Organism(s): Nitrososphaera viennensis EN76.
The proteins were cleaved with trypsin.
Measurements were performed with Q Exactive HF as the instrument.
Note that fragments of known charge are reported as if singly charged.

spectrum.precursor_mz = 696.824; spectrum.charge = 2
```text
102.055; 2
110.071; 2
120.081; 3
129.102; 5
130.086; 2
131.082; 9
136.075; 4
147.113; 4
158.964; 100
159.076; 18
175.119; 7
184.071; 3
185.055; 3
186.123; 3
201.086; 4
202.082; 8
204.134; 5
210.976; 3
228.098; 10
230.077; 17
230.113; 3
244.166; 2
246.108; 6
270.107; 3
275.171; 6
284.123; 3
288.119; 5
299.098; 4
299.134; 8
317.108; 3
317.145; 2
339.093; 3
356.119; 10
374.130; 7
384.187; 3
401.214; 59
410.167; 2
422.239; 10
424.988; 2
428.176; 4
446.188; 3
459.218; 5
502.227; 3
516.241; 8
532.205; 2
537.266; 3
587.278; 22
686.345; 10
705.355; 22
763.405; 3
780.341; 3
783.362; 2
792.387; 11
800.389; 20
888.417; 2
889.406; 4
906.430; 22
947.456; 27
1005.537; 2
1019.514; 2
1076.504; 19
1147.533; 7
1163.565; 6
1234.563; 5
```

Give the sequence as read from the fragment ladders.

Converting the precursor at m/z 696.824 (2+) to neutral mass gives 1391.633 Da.

y ions read from the C-terminal end; the starting point is water plus a proton (19.018):
y1 175.119: +156.101 = R
y3 401.214: +226.095 = possibly E + P (order not shown)
y4 516.241: +115.027 = D
y5 587.278: +71.037 = A
y6 686.345: +99.067 = V
y7 800.389: +114.044 = N
y8 947.456: +147.067 = F
y9 1076.504: +129.048 = E
y10 1147.533: +71.029 = A
y11 1234.563: +87.030 = S
MH+ - last y ion: 158.08 = possibly A + S, or G + T (order not shown)

b ladder, starting at 1.007 for a proton, read from the N-terminus:
b2 159.076: +158.069 = possibly A + S, or G + T (order not shown)
b3 246.108: +87.032 = S
b4 317.145: +71.037 = A
b5 446.188: +129.043 = E

The steps fix [158.069]SAEFNVAD[226.095]R, where a mass stands for residues that they leave open.

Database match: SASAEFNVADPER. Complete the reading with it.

- SA: calculated 158.069, observed 158.069
- PE: calculated 226.095, observed 226.095
Total: 1391.632 Da calculated, 1391.633 Da from the precursor.

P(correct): 0.99
Marked peaks: 401.214 y3, 947.456 y8, 587.278 y5, 800.389 y7, 1076.504 y9, 159.076 b2, 686.345 y6, 228.098 b3-H2O, 131.082 a2, 299.134 b4-H2O, 516.241 y4, 175.119 y1, 1147.533 y10, 246.108 b3, 288.119 internal-SAE, 1234.563 y11, 201.086 internal-AE, 428.176 b5-H2O, 446.188 b5, 120.081 immonium F, 230.113 internal-ASA, 284.123 internal-ADP, 384.187 y3-NH3, 270.107 internal-SAE-H2O, 317.145 b4, 102.055 immonium E, 783.362 y7-NH3